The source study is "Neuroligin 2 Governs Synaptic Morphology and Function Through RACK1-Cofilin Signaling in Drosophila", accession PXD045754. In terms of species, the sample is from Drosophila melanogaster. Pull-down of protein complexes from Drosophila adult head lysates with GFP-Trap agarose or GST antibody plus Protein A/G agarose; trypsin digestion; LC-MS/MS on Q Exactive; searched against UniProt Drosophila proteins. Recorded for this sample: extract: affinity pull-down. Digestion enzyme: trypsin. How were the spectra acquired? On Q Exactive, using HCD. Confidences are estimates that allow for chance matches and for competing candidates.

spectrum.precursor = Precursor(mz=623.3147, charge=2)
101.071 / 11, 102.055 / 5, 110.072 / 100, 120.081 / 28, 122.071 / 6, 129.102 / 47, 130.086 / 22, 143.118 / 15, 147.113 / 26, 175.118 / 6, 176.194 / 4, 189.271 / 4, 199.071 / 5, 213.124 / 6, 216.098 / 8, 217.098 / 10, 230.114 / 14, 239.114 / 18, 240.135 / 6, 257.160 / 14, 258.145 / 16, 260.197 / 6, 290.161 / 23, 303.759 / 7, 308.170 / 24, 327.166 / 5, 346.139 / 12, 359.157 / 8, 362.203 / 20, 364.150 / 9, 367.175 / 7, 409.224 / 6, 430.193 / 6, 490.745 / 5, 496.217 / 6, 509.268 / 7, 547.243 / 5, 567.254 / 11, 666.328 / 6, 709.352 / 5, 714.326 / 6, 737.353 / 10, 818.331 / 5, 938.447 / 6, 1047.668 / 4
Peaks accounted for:
* 101.071 = Imm-Q
* 102.055 = Imm-E
* 110.072 = Imm-H
* 120.081 = Imm-F
* 129.102 = y1-18
* 130.086 = y1-17
* 143.118 = a2
* 147.113 = y1
* 216.098 = SQ internal
* 230.114 = TQ internal
* 239.114 = HT internal
* 257.160 = y2-18
* 258.145 = y2-17
* 290.161 = b3-18
* 308.170 = b3
* 359.157 = TQE internal
* 362.203 = y3
* 409.224 = b4
* 430.193 = TQEA internal
* 496.217 = HTQE internal
* 509.268 = y4
* 666.328 = b6
* 709.352 = y6
* 737.353 = b7
* 938.447 = y8
Proposed peptides:
1. GIHTQEAFSQK, probability 99%
Precursor error: -0.1 ppm
Matched intensity: 78%
Neutral mass: 1244.615 Da
Order taken from the database: G1-H3, S9-Q10